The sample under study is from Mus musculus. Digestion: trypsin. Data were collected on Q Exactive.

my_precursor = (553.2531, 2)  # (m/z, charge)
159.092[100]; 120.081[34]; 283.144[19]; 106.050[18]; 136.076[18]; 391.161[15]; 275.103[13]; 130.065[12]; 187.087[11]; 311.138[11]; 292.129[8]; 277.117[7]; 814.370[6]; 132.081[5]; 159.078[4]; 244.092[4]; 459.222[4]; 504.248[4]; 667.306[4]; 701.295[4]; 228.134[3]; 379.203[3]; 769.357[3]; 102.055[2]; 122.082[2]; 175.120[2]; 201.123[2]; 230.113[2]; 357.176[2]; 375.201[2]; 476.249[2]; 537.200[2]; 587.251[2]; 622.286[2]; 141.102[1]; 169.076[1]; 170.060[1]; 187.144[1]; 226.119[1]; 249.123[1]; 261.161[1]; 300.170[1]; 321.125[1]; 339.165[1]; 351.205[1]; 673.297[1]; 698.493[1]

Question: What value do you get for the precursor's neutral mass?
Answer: The calculation (m/z − 1.00728) × 2 returns 1104.492 Da.

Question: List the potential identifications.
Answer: FYFENLWS [probable]

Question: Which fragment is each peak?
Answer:
102.055  immonium E
106.050  y1
120.081  immonium F
136.076  immonium Y
159.092  immonium W
228.134  internal-NL
244.092  internal-EN
249.123  internal-FE-CO
277.117  internal-FE
283.144  a2
292.129  y2
300.170  internal-LW
311.138  b2
339.165  internal-ENL-H2O
357.176  internal-ENL
391.161  internal-FEN
504.248  internal-FENL
587.251  b4
673.297  a5
701.295  b5
814.370  b6

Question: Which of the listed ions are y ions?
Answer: y1 and y2.

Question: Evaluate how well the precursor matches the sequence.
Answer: m/z (calc) = 553.2531; error = 0.0 ppm.